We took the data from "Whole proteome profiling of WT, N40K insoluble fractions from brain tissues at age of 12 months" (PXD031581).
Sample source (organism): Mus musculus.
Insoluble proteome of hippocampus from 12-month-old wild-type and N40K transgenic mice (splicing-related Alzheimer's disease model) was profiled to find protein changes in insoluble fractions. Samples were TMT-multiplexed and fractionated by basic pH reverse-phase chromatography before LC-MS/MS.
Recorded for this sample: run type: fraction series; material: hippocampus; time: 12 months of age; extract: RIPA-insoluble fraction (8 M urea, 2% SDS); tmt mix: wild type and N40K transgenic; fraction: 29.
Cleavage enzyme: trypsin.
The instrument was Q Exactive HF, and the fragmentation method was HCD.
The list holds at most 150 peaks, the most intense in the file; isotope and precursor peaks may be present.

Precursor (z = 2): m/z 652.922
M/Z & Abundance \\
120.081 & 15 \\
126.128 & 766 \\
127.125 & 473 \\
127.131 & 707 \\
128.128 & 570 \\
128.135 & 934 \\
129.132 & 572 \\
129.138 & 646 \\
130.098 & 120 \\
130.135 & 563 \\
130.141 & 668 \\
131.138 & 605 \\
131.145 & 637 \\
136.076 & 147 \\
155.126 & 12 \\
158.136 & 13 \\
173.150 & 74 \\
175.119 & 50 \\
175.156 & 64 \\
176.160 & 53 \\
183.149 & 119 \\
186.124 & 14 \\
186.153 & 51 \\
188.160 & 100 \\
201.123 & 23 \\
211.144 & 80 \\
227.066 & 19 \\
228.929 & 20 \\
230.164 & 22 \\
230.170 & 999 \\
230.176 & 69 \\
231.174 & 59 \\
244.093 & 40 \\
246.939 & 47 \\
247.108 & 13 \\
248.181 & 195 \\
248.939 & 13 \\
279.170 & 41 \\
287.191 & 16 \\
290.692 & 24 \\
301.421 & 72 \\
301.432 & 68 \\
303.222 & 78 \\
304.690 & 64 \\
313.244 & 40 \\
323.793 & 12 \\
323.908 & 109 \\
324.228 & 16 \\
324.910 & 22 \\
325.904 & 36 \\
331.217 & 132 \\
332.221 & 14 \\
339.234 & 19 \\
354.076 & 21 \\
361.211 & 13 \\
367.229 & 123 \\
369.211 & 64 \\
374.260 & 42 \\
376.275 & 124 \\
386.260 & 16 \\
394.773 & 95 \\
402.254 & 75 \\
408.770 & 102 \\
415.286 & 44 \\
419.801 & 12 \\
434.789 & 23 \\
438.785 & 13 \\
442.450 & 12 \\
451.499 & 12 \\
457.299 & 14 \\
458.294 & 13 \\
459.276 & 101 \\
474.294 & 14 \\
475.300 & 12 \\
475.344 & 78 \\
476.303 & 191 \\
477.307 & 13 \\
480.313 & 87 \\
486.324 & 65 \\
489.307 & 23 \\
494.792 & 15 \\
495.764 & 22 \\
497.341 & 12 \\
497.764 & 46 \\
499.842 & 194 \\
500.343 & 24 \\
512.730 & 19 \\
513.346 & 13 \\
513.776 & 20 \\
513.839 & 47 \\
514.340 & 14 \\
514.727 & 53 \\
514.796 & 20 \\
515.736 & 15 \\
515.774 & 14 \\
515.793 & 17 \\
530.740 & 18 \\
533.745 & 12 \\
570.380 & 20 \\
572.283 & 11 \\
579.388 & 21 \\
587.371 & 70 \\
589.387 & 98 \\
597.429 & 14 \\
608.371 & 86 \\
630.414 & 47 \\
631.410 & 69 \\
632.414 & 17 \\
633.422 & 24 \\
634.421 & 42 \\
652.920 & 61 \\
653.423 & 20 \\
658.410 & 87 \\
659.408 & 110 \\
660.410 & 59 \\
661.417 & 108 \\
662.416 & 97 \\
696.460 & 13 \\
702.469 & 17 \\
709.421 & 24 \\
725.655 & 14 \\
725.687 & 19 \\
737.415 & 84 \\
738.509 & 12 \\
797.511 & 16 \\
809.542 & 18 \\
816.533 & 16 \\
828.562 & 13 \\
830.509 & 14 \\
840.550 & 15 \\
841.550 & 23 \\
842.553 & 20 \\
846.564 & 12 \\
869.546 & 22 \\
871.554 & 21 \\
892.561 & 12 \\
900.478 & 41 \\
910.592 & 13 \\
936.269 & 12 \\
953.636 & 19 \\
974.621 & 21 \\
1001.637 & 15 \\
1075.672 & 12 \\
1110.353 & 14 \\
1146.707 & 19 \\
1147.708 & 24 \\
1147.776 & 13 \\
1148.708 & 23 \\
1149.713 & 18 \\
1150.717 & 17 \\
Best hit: [TMT6plex]-TAGK[TMT6plex]PILF
Probability: 90%
Alternatives: none
Mods: a TMT 6/10/11-plex tag on the N-terminus and a TMT 6/10/11-plex tag on K4 | Cleavages seen: 7 of 7 | Organism: Mus musculus | Precursor neutral mass: 1303.829 Da
Identified fragments: y2 at 279.170, y4 at 489.307, y5 at 846.564, y7 at 974.621, b1 at 331.217, b2 at 402.254, b3 at 459.276, b4 at 816.533, b4²⁺ at 408.770, b5²⁺ at 457.299, b6²⁺ at 513.839, b7²⁺ at 570.380, a1 at 303.222, a2 at 374.260, precursor²⁺ at 652.920, imm. F at 120.081, tag ion at 230.170, reporter ion at 126.128, reporter ion at 127.125, reporter ion at 127.131, reporter ion at 128.128, reporter ion at 128.135, reporter ion at 129.132, reporter ion at 129.138, reporter ion at 130.135, reporter ion at 130.141, reporter ion at 131.138, reporter ion at 131.145, tag ion M+1 at 231.174, b1 M+1 at 332.221, b6²⁺ M+1 at 514.340, precursor²⁺ M+1 at 653.423